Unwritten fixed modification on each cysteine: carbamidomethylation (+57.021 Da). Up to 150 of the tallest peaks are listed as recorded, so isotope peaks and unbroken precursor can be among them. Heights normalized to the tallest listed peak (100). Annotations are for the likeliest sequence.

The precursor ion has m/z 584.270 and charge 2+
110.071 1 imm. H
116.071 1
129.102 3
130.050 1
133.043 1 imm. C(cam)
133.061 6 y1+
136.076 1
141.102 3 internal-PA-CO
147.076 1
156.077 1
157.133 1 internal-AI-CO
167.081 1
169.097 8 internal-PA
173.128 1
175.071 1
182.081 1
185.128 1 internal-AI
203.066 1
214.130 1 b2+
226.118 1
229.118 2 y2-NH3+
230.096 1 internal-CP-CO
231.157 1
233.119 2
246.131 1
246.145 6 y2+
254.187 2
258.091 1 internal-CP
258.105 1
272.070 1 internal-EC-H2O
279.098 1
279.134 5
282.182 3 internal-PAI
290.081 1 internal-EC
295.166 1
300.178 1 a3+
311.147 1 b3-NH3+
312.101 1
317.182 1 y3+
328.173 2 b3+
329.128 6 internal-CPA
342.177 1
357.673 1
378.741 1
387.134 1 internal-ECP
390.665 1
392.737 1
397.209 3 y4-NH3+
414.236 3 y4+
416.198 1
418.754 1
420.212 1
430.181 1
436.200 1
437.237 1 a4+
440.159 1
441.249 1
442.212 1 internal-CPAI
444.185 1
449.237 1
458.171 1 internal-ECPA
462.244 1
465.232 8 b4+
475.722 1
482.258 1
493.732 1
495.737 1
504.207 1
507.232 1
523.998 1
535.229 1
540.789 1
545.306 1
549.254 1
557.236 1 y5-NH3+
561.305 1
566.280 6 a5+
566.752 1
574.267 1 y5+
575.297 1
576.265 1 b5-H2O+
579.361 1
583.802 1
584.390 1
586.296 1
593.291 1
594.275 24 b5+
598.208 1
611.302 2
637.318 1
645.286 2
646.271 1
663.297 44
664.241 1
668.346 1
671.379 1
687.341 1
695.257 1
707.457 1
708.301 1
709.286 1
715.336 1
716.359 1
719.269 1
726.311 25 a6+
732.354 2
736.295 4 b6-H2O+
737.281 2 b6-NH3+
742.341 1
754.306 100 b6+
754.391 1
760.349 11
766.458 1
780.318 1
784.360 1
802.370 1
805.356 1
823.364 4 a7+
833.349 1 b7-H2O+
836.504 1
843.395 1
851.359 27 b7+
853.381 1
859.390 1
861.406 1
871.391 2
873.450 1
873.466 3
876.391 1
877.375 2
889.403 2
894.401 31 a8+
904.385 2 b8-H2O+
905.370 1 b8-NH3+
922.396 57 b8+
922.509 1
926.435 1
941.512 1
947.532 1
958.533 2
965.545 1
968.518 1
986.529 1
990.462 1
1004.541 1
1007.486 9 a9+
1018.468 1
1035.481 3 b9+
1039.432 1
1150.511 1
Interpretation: RGNHECPAIN
ID confidence: 99%
Molecular formula: C46H74N18O16S | Calculated mass: 1166.5251 Da | Matched intensity: 73% | Cleavages seen: 8 of 9 | Neutral mass: 1166.525 Da | Order not fixed by the main ion series: R1-G2

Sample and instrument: Taxon: Caenorhabditis elegans. The sample: strain: syp-4::ha(ie29); gfp::cosa-1(meIs8); genotype: HA-tagged SYP-4, GFP-tagged COSA-1; material: meiotic nuclei from germline; time: young adult (48 hours after L1); medium: peptone-enriched nematode growth medium with E. coli OP50; treatment: bait: anti-HA antibody (SYP-4::HA); extract: anti-HA immunoprecipitation, in-gel digestion. Digestion: chymotrypsin.